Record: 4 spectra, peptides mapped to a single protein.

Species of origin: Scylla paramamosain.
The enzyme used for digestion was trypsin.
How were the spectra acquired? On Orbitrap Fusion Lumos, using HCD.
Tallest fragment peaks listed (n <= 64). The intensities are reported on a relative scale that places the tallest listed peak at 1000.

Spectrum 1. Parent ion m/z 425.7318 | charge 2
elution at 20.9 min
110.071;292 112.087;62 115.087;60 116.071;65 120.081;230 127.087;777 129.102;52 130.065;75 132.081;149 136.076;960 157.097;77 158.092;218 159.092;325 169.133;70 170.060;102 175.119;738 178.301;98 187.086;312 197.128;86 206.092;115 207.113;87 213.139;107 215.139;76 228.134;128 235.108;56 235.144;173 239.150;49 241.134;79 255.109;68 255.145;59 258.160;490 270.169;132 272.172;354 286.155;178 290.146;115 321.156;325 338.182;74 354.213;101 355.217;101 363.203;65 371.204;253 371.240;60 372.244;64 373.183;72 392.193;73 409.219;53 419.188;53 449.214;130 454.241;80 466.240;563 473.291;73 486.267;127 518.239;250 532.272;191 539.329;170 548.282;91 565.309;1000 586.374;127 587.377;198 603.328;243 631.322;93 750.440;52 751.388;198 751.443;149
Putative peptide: VWVGAYR 99%
Ion assignments:
110.071;292(none) 112.087;62(immonium R-NH3) 115.087;60(none) 116.071;65(none) 120.081;230(none) 127.087;777(none) 129.102;52(int(VG-CO)) 130.065;75(none) 132.081;149(none) 136.076;960(immonium Y) 157.097;77(int(VG)) 158.092;218(y1-NH3) 159.092;325(immonium W) 169.133;70(none) 170.060;102(none) 175.119;738(y1) 178.301;98(none) 187.086;312(none) 197.128;86(none) 206.092;115(none) 207.113;87(int(AY-CO)) 213.139;107(none) 215.139;76(none) 228.134;128(int(VGA)) 235.108;56(int(AY)) 235.144;173(none) 239.150;49(none) 241.134;79(none) 255.109;68(none) 255.145;59(none) 258.160;490(a2) 270.169;132(none) 272.172;354(none) 286.155;178(b2) 290.146;115(none) 321.156;325(y2-NH3) 338.182;74(y2) 354.213;101(none) 355.217;101(none) 363.203;65(none) 371.204;253(none) 371.240;60(none) 372.244;64(none) 373.183;72(none) 392.193;73(y3-NH3) 409.219;53(y3) 419.188;53(none) 449.214;130(y4-NH3) 454.241;80(none) 466.240;563(y4) 473.291;73(none) 486.267;127(none) 518.239;250(none) 532.272;191(none) 539.329;170(none) 548.282;91(y5-NH3) 565.309;1000(y5) 586.374;127(none) 587.377;198(none) 603.328;243(none) 631.322;93(none) 750.440;52(none) 751.388;198(y6) 751.443;149(none)

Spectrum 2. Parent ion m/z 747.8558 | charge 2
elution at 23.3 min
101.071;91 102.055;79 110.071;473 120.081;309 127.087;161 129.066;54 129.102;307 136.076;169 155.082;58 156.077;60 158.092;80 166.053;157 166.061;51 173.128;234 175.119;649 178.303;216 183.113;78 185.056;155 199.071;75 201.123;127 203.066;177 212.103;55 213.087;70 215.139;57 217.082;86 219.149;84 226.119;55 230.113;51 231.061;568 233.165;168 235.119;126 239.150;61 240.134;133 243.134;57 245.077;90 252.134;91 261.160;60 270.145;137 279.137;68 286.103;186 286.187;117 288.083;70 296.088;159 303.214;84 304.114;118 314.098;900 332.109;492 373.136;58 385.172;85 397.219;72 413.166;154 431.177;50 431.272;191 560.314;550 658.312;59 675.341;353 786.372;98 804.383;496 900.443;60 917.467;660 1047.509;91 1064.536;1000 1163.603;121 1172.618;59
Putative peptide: DDTVFLEDEQKR 99%
Ion assignments:
101.071;91(immonium Q) 102.055;79(immonium E) 110.071;473(none) 120.081;309(immonium F) 127.087;161(none) 129.066;54(none) 129.102;307(none) 136.076;169(none) 155.082;58(none) 156.077;60(none) 158.092;80(y1-NH3) 166.053;157(none) 166.061;51(none) 173.128;234(int(TV-CO)) 175.119;649(y1) 178.303;216(none) 183.113;78(int(TV-H2O)) 185.056;155(none) 199.071;75(int(DT-H2O)) 201.123;127(int(TV)) 203.066;177(a2) 212.103;55(none) 213.087;70(none) 215.139;57(int(LE-CO)) 217.082;86(int(DT)) 219.149;84(none) 226.119;55(none) 230.113;51(none) 231.061;568(b2) 233.165;168(int(FL-CO)) 235.119;126(none) 239.150;61(none) 240.134;133(none) 243.134;57(int(LE)) 245.077;90(int(ED)) 252.134;91(none) 261.160;60(int(FL)) 270.145;137(none) 279.137;68(none) 286.103;186(none) 286.187;117(y2-NH3) 288.083;70(none) 296.088;159(none) 303.214;84(y2) 304.114;118(a3) 314.098;900(b3-H2O) 332.109;492(b3) 373.136;58(int(DEQ)) 385.172;85(none) 397.219;72(none) 413.166;154(b4-H2O) 431.177;50(b4) 431.272;191(y3) 560.314;550(y4) 658.312;59(y5-NH3) 675.341;353(y5) 786.372;98(y6-H2O) 804.383;496(y6) 900.443;60(y7-NH3) 917.467;660(y7) 1047.509;91(y8-NH3) 1064.536;1000(y8) 1163.603;121(y9) 1172.618;59(none)

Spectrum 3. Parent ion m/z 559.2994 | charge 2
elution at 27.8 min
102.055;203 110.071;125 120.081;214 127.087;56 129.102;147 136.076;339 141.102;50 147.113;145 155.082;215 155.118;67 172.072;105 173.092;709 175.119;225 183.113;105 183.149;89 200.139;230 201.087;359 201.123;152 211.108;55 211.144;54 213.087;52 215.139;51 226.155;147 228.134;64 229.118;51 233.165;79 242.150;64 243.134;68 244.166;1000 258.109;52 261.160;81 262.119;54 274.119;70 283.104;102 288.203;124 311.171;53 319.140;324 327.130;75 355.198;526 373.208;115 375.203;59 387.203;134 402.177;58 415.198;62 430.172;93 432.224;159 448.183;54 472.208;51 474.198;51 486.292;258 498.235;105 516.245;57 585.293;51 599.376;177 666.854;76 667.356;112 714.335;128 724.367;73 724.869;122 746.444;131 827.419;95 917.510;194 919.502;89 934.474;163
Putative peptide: AEGNFIIEPK 99%
Ion assignments:
102.055;203(immonium E) 110.071;125(none) 120.081;214(immonium F) 127.087;56(none) 129.102;147(y1-H2O) 136.076;339(none) 141.102;50(none) 147.113;145(y1) 155.082;215(none) 155.118;67(none) 172.072;105(int(GN)) 173.092;709(a2) 175.119;225(none) 183.113;105(none) 183.149;89(none) 200.139;230(none) 201.087;359(b2) 201.123;152(none) 211.108;55(none) 211.144;54(none) 213.087;52(none) 215.139;51(int(IE-CO)) 226.155;147(y2-H2O) 228.134;64(none) 229.118;51(none) 233.165;79(int(FI-CO)) 242.150;64(none) 243.134;68(int(IE)) 244.166;1000(y2) 258.109;52(b3) 261.160;81(int(FI)) 262.119;54(int(NF)) 274.119;70(none) 283.104;102(none) 288.203;124(none) 311.171;53(none) 319.140;324(int(GNF)) 327.130;75(none) 355.198;526(y3-H2O) 373.208;115(y3) 375.203;59(int(NFI)) 387.203;134(none) 402.177;58(none) 415.198;62(none) 430.172;93(none) 432.224;159(int(GNFI)) 448.183;54(int(EGNF)) 472.208;51(none) 474.198;51(none) 486.292;258(y4) 498.235;105(none) 516.245;57(none) 585.293;51(none) 599.376;177(y5) 666.854;76(none) 667.356;112(none) 714.335;128(none) 724.367;73(none) 724.869;122(none) 746.444;131(y6) 827.419;95(none) 917.510;194(y8) 919.502;89(none) 934.474;163(none)

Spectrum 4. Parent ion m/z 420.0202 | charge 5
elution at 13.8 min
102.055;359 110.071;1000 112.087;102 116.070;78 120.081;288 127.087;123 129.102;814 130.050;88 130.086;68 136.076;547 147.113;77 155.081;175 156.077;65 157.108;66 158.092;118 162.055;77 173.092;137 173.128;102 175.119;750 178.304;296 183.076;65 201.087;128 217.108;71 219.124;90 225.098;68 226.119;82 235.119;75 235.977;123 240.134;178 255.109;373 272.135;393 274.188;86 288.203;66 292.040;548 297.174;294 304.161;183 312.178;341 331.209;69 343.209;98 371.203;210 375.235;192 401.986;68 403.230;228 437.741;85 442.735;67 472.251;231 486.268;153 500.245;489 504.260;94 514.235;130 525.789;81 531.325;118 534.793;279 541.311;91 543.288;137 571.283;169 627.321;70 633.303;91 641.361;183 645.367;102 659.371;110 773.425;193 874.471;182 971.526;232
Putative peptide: DRVEAEAEKPPTGANKVER 99%
Ion assignments:
102.055;359(immonium E) 110.071;1000(none) 112.087;102(immonium R-NH3) 116.070;78(none) 120.081;288(none) 127.087;123(none) 129.102;814(none) 130.050;88(none) 130.086;68(none) 136.076;547(none) 147.113;77(none) 155.081;175(none) 156.077;65(none) 157.108;66(y1-H2O) 158.092;118(y1-NH3) 162.055;77(none) 173.092;137(none) 173.128;102(none) 175.119;750(y1) 178.304;296(none) 183.076;65(none) 201.087;128(none) 217.108;71(none) 219.124;90(none) 225.098;68(none) 226.119;82(none) 235.119;75(none) 235.977;123(none) 240.134;178(none) 255.109;373(b2-NH3) 272.135;393(b2) 274.188;86(none) 288.203;66(none) 292.040;548(none) 297.174;294(none) 304.161;183(y2) 312.178;341(none) 331.209;69(none) 343.209;98(a3) 371.203;210(b3) 375.235;192(none) 401.986;68(none) 403.230;228(y3) 437.741;85(y8++) 442.735;67(none) 472.251;231(a4) 486.268;153(y9++) 500.245;489(b4) 504.260;94(none) 514.235;130(none) 525.789;81(y10-H2O++) 531.325;118(y4) 534.793;279(y10++) 541.311;91(none) 543.288;137(a5) 571.283;169(b5) 627.321;70(none) 633.303;91(none) 641.361;183(none) 645.367;102(y5) 659.371;110(none) 773.425;193(y7) 874.471;182(y8) 971.526;232(y9)

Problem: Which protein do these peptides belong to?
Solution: protein-glutamine gamma-glutamyltransferase (O3P69_015979, A0AAW0T978).

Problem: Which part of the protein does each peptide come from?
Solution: DRVEAEAEKPPTGANKVER (29-47), DDTVFLEDEQKR (197-208), VWVGAYR (219-225), AEGNFIIEPK (592-601).

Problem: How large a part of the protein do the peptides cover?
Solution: The peptides cover 48 of the 751 residues, i.e. 6%.